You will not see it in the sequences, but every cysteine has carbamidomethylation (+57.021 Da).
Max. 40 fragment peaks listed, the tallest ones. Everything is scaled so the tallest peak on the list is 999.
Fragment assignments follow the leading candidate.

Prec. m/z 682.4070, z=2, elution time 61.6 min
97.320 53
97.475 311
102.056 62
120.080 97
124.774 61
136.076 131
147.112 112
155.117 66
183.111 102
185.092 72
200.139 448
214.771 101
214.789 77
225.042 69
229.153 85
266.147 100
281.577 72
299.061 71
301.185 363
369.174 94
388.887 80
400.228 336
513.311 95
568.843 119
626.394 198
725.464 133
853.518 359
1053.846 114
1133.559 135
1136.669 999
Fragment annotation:
mz,ion
1136.669,y10
200.139,a2
853.518,y7
400.228,y3
626.394,y5
725.464,y6
568.843,y10 2+
513.311,y4
185.092,int. PS
Plausible peptides:
  NLPSVQVIIPQR - 0.99
Theoretical neutral mass: 1362.7983 Da; Mass error: +0.8 ppm; Measured neutral mass: 1362.799 Da

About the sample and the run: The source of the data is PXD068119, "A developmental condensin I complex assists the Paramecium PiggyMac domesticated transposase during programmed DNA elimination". Sample organism: Paramecium tetraurelia. Digestion protease: trypsin. MS/MS acquired on timsTOF Pro 2.